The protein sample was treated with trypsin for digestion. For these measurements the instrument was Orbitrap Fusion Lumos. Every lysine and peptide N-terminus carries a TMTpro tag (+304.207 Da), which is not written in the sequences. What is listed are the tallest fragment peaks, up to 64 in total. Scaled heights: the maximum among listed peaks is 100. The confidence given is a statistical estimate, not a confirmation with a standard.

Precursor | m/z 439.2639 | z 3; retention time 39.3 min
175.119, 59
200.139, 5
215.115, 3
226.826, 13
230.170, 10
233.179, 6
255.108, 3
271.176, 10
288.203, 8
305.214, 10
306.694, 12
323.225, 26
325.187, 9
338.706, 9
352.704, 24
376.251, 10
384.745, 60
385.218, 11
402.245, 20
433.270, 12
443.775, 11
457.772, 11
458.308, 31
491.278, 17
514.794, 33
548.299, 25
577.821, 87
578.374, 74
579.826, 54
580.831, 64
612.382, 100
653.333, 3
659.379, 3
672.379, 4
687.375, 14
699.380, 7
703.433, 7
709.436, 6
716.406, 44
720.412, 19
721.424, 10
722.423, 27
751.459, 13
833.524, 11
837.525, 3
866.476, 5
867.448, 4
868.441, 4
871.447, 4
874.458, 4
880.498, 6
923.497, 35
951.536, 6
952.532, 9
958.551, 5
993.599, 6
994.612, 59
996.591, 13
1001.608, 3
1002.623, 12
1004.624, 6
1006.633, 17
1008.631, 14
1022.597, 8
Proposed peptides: {"AGDRPINLR": "99%"}
Modifications: only the fixed ones | Elemental formula: C50[13C]7H99N17[15N]2O16 | Monoisotopic mass: 1314.7693 Da | Precursor mass error: +0.5 ppm | Explained intensity: 39% | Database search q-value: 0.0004 | Measured neutral mass: 1314.770 Da | Order taken from the database: P5-I6
Assigned peaks: 175.119 = y1+, 288.203 = y2+, 402.245 = y3+, 612.382 = y5+, 306.694 = y5++, 384.745 = y6++, 376.251 = b1+, 433.270 = b2+, 548.299 = b3+, 352.704 = b4++, 457.772 = b6++, 514.794 = b7++, 271.176 = y2-NH3+, 385.218 = y3-NH3+, 751.459 = y6-NH3+, 866.476 = y7-NH3+, 923.497 = y8-NH3+, 687.375 = b4-NH3+, 325.187 = internal PIN, 305.214 = whole tag